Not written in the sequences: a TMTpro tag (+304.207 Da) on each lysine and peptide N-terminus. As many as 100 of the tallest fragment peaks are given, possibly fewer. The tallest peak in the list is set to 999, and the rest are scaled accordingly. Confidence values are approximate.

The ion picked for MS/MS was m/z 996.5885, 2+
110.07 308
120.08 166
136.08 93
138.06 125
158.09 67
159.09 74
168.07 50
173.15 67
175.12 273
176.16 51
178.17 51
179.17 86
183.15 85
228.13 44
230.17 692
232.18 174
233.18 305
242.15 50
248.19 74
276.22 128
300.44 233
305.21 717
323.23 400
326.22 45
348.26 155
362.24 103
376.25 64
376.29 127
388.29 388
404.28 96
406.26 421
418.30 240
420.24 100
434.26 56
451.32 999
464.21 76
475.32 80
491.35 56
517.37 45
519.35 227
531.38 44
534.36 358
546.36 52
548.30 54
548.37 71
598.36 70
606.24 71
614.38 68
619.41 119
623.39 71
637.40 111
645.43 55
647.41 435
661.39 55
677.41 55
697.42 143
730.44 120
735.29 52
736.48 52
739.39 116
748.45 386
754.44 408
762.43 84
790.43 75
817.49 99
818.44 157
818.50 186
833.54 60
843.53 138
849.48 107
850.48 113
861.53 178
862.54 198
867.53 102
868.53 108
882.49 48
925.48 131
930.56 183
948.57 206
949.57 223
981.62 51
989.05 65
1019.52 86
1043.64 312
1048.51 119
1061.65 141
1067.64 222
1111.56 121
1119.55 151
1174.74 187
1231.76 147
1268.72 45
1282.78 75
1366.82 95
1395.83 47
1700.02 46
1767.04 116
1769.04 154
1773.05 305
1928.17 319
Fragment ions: y1 +K (451.32), y2 +M[Oxidation] (598.36), y4 +GY (818.44), b1 +T (406.26), b2 +L (519.35), b3 +Q (647.41), b4 +T (748.45), b5 +I (861.53), b6 +S (948.57), b7 +L (1061.65), b8 +L (1174.74), b9 +G (1231.76), y2-CH4SO (534.36), y3-CH4SO (697.42), y4-CH4SO (754.44), y5-CH4SO (867.53), y7-CH4SO (1067.64), b4-H2O (730.44), b5-H2O (843.53), b6-H2O (930.56), b7-H2O (1043.64), a2 (491.35), a3 (619.41), a5 (833.54), imm(Y) (136.08), whole tag (305.21), y5-CH4SO isotope (868.53), b6 isotope (949.57)
Sequence: TLQTISLLGYM[Oxidation]K (firm, 99%)
Modified residues: oxidation on M11; Molecular formula: C78[13C]14H156N16[15N]4O25S; Error: +0.1 ppm; Bonds covered: 11 of 11; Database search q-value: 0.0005; Measured neutral mass: 1991.162 Da; Order taken from the database: none

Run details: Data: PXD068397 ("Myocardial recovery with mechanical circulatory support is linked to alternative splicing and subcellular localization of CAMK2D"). The biological material was derived from Homo sapiens. The sample was digested using trypsin. For these measurements the instrument was Q Exactive HF-X. Fragment m/z values are singly charged equivalents where a charge could be assigned, and as recorded otherwise.